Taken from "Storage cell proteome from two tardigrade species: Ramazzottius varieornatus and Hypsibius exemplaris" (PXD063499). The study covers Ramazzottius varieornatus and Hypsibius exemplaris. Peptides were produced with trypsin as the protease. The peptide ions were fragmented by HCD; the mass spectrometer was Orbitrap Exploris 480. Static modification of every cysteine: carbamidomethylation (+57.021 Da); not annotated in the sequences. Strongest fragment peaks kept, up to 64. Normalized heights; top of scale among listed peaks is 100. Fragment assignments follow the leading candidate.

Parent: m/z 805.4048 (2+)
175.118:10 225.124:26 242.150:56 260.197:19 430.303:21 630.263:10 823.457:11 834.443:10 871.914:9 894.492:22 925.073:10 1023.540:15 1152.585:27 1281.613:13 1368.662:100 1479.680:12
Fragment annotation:
b2-17	225.124
b2	242.150
y2	260.197
y4	430.303
y7	823.457
y8	894.492
y9	1023.540
y10	1152.585
y11	1281.613
y12	1368.662
y13-17	1479.680
Peptide: IQSEEEATYEGILK
Confidence: near certain
Mass error: +4.2 ppm
Intensity explained: 87%
Bonds covered: 8 of 13
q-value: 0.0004
Species: Hypsibius exemplaris
Precursor neutral mass: 1608.795 Da
Order not shown by the fragments: I1-Q2, T8-E10, G11-I12, L13-K14